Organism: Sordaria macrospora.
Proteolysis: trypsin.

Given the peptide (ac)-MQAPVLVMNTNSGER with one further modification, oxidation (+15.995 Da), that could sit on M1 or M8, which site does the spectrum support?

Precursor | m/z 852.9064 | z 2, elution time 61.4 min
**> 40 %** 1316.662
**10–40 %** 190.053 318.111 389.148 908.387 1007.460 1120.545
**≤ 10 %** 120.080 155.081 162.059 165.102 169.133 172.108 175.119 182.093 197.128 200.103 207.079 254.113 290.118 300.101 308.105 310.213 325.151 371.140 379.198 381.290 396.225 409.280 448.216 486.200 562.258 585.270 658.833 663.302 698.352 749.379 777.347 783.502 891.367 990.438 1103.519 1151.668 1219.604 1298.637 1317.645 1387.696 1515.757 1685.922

Site: M1. Peptide: (ac)-M(ox)QAPVLVMNTNSGER. b2 at 318.111, b3 at 389.148 and y12 at 1316.662 will fit M1 but will not fit M8.

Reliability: confident, 99%
Labelled peaks: 162.059 = a1; 169.133 = internal PV-CO; 172.108 = internal QA-CO; 175.119 = y1; 190.053 = b1; 197.128 = internal PV; 200.103 = internal QA; 254.113 = b2-CH4SO; 290.118 = a2; 300.101 = b2-H2O; 310.213 = internal PVL; 318.111 = b2; 325.151 = b3-CH4SO; 371.140 = b3-H2O; 389.148 = b3; 396.225 = internal QAPV; 409.280 = internal PVLV; 448.216 = y4; 486.200 = b4; 562.258 = y5; 585.270 = b5; 658.833 = y12++; 663.302 = y6; 698.352 = b6; 749.379 = y14-H2O++; 777.347 = y7; 891.367 = y8-NH3; 908.387 = y8; 990.438 = y9-NH3; 1007.460 = y9; 1103.519 = y10-NH3; 1120.545 = y10; 1219.604 = y11; 1316.662 = y12; 1387.696 = y13; 1515.757 = y14